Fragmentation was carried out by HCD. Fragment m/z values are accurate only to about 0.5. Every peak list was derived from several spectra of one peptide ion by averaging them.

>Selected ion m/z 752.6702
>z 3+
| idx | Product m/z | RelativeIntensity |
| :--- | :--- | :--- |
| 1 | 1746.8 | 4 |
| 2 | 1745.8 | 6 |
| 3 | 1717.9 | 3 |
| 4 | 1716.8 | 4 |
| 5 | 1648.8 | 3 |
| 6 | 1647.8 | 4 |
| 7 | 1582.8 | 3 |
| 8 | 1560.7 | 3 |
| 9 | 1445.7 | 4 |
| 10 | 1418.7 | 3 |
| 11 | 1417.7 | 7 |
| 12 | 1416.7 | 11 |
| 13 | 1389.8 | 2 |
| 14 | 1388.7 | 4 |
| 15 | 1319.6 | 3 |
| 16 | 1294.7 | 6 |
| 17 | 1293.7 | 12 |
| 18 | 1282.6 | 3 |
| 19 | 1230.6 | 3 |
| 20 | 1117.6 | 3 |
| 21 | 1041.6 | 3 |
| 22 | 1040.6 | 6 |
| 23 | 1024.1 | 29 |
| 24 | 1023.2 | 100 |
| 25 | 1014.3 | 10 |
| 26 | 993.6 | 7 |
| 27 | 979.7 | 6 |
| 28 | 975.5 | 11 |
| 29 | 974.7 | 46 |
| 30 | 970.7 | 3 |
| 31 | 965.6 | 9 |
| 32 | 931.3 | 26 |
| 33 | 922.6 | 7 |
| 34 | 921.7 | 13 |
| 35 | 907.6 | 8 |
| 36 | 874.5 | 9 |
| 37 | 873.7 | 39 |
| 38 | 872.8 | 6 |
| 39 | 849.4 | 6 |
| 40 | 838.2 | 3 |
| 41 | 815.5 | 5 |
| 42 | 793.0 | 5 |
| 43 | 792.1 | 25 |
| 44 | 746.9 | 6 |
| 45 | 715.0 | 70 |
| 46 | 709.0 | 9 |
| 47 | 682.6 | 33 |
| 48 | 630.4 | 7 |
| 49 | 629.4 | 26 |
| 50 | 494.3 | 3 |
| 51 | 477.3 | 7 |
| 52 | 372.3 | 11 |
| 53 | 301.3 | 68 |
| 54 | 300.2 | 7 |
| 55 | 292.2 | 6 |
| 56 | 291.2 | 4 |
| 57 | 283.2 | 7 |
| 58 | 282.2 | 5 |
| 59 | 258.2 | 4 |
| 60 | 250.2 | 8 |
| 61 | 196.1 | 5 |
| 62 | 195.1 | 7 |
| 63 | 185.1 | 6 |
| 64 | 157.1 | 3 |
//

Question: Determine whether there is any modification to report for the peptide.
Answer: Yes, specifically carbamidomethylation on C7 and carbamidomethylation on C15.

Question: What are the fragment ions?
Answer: 301.3 = y3 +PGK, 372.3 = y4 +A, 629.4 = y6 +PC[Carbamidomethyl], 815.5 = y7 +W, 1040.6 = y9 +PQ, 1293.7 = y11 +PR, 1582.8 = y13 +C[Carbamidomethyl]E, 792.1 = y13^2, 1745.8 = y14 +Y, 873.7 = y14^2, 931.3 = y15^2 +D, 974.7 = y16^2 +S, 1023.2 = y17^2 +P, 682.6 = y17^3, 715.0 = y18^3 +P, 283.2 = y3-18, 965.6 = y16-18^2, 1014.3 = y17-18^2, 195.1 = b2-17, 291.2 = b3-18, 292.2 = b3-17, 494.3 = b5-17, 709.0 = y18-18^3 or y18-17^3, 746.9 = precursor-18^3, 630.4 = y6 iso1, 1041.6 = y9 iso1, 1294.7 = y11 iso1, 1746.8 = y14 iso1

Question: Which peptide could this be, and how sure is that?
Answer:
#1 NPPSDYC[Carbamidomethyl]EPRPQWPC[Carbamidomethyl]APGK, 99%

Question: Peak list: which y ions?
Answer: y3, y4, y6, y7, y9, y11, y13, y14, y15, y16, y17 and y18.

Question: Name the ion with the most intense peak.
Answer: mz=1023.2; ion=y17^2; description=the last 17 residues (PSDYCEPRPQWPCAPGK), charge 2+